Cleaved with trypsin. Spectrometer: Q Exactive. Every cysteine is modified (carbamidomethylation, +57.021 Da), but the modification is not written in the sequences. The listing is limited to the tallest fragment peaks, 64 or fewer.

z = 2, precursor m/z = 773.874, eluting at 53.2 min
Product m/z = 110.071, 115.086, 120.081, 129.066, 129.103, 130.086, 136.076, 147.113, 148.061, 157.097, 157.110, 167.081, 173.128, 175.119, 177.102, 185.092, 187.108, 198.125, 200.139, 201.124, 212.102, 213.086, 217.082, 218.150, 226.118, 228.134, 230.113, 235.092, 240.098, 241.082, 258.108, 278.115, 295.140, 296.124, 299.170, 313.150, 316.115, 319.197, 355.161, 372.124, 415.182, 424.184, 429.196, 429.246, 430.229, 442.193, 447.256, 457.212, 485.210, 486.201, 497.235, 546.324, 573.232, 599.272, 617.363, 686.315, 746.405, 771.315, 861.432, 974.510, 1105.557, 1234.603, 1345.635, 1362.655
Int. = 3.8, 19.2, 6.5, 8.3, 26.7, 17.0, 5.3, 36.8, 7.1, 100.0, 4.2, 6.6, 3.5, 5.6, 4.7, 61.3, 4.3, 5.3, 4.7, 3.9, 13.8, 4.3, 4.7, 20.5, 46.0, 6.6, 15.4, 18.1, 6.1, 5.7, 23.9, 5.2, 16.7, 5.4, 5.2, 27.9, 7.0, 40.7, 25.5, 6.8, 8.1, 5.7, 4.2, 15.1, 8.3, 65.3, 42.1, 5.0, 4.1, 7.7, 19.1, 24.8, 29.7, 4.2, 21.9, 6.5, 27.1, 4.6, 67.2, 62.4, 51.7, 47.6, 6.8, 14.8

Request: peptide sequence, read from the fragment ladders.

With a charge of 2+, the precursor at m/z 773.874 amounts to 1545.733 Da as a neutral molecule.

y ions, from the C-terminus, starting at water plus a proton (19.018):
y1 147.113: +128.095 = K
y2 218.150: +71.037 = A
y3 319.197: +101.047 = T
y4 447.256: +128.059 = Q
y5 546.324: +99.068 = V
y6 617.363: +71.039 = A
y7 746.405: +129.042 = E
y8 861.432: +115.027 = D
y9 974.510: +113.078 = L/I
y10 1105.557: +131.047 = M
y11 1234.603: +129.046 = E
y12 1362.655: +128.052 = Q
Subtracting the last y ion from MH+: 184.09 = a gap that fits P + S (order open)

The b-ion series, read from the N-terminus, with a start of 1.007 (one proton):
b2 185.092: +184.085 = a gap that fits P + S (order open)
b3 313.150: +128.058 = Q
b4 442.193: +129.043 = E
b5 573.232: +131.039 = M
b6 686.315: +113.083 = L/I

These singly charged ions give only part of the sequence: <184.085>QEMLDEAVQTAK. L = Leu or Ile.

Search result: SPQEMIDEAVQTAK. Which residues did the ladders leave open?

184.085 Da is SP, whose residues add up to 184.085.
The whole peptide comes to 1545.734 Da, against 1545.733 measured.

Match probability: 99%
Marked peaks: 129.103 -> y1-H2O | 130.086 -> y1-NH3 | 147.113 -> y1 | 157.097 -> a2 | 167.081 -> b2-H2O | 185.092 -> b2 | 198.125 -> int PQ-CO | 200.139 -> y2-H2O | 201.124 -> y2-NH3 | 212.102 -> int QT-H2O | 218.150 -> y2 | 226.118 -> int PQ | 228.134 -> int VQ | 230.113 -> int QT | 240.098 -> int QE-H2O | 258.108 -> int QE | 295.140 -> b3-H2O | 296.124 -> b3-NH3 | 299.170 -> int AVQ | 313.150 -> b3 | 316.115 -> int DEA | 319.197 -> y3 | 355.161 -> int PQE | 415.182 -> int DEAV | 424.184 -> b4-H2O | 429.196 -> int IDEA | 429.246 -> y4-H2O | 430.229 -> y4-NH3 | 442.193 -> b4 | 447.256 -> y4 | 486.201 -> int PQEM | 546.324 -> y5 | 573.232 -> b5 | 617.363 -> y6 | 686.315 -> b6 | 746.405 -> y7 | 861.432 -> y8 | 974.510 -> y9 | 1105.557 -> y10 | 1234.603 -> y11 | 1345.635 -> y12-NH3 | 1362.655 -> y12